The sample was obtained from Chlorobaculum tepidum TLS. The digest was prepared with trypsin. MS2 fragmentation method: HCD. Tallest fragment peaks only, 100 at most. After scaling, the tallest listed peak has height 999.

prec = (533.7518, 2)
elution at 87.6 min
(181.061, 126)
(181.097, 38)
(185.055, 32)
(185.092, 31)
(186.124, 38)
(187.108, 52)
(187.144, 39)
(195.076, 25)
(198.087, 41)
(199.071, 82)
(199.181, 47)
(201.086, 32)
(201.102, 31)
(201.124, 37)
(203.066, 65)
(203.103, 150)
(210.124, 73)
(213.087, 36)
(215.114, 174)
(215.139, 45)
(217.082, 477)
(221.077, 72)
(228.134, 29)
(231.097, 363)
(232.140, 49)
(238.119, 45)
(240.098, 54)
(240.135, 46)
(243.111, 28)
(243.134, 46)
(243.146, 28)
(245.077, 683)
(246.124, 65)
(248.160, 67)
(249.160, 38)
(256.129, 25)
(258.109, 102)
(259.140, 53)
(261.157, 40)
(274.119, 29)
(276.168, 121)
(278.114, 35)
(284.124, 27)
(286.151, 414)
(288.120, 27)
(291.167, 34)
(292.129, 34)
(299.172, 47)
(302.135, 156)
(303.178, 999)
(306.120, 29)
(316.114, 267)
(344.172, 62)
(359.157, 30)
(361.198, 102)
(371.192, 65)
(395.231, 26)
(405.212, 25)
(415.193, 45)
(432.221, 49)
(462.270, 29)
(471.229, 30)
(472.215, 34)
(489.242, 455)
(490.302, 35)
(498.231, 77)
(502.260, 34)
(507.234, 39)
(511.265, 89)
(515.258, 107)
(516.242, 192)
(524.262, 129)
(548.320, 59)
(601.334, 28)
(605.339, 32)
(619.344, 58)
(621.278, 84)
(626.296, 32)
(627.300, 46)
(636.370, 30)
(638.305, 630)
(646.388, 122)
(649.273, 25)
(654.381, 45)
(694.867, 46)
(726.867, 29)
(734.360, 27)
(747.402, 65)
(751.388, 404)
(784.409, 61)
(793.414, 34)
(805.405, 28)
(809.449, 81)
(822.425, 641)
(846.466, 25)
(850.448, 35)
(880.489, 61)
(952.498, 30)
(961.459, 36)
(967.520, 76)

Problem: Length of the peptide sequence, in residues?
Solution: Residues: 8.

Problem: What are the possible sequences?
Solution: DEAINYWR
Match confidence: 0.99

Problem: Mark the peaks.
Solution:
mz,ion
217.082,a2
245.077,b2
288.120,a3
299.172,int. AIN
316.114,b3
344.172,y2-NH3
361.198,y2
507.234,y3-NH3
524.262,y3
621.278,y4-NH3
638.305,y4
734.360,y5-NH3
751.388,y5
805.405,y6-NH3
822.425,y6

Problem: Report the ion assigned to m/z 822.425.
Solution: Ion y6 is the peak at m/z 822.425: the last 6 residues (AINYWR), charge 1+.

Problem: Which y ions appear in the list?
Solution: y2, y3, y4, y5 and y6.